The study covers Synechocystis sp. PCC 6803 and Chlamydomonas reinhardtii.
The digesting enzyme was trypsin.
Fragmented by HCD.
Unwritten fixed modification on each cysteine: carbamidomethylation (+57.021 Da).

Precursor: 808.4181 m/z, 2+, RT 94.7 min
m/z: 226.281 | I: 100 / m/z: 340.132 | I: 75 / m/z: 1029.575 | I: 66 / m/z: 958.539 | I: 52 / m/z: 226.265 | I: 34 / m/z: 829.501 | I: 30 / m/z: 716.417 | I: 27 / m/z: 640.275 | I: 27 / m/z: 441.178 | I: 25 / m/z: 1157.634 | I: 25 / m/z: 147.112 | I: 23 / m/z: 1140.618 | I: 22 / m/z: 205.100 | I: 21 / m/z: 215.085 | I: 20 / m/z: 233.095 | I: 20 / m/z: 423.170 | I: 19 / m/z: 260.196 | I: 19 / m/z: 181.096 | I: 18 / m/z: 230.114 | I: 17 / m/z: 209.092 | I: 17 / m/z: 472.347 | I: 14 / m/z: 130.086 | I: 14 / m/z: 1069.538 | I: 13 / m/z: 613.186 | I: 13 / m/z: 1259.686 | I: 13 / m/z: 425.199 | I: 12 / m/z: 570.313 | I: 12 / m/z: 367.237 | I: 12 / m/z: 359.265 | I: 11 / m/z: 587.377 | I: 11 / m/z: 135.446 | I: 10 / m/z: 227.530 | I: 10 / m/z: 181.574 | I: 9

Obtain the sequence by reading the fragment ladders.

A neutral mass of 1614.822 Da follows from the precursor at m/z 808.4181 with charge 2+.

The y-ion series, read from the C-terminus, with a start of 19.018 (water plus a proton):
y1 147.112: +128.094 = K
y2 260.196: +113.084 = L/I
y3 359.265: +99.069 = V
y4 472.347: +113.082 = L/I
y5 587.377: +115.030 = D
y6 716.417: +129.040 = E
y7 829.501: +113.084 = L/I
y8 958.539: +129.038 = E
y9 1029.575: +71.036 = A
y10 1157.634: +128.059 = Q
Beyond the last y ion, up to the whole peptide (MH+): 458.19 = an unassigned stretch

Reading, N- to C-terminus: [458.19 Da]QAELEDLVLK (unresolved stretches are given as masses). L = Leu or Ile.

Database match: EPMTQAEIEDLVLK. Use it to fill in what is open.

EPMT accounts for the 458.19 gap (calc. 458.184).
Whole peptide: calculated 1614.817 Da, measured 1614.822.

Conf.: confident, 99%
Explained peaks:
147.112 y1
260.196 y2
359.265 y3
472.347 y4
587.377 y5
716.417 y6
829.501 y7
958.539 y8
1029.575 y9
1157.634 y10
130.086 y1-NH3
1140.618 y10-NH3
570.313 y10-H2O²⁺
209.092 b2-H2O
340.132 b3-H2O
441.178 b4-H2O
640.275 b6-H2O
205.100 int(MT-CO)
215.085 int(MT-H2O)
230.114 int(TQ)
233.095 int(MT)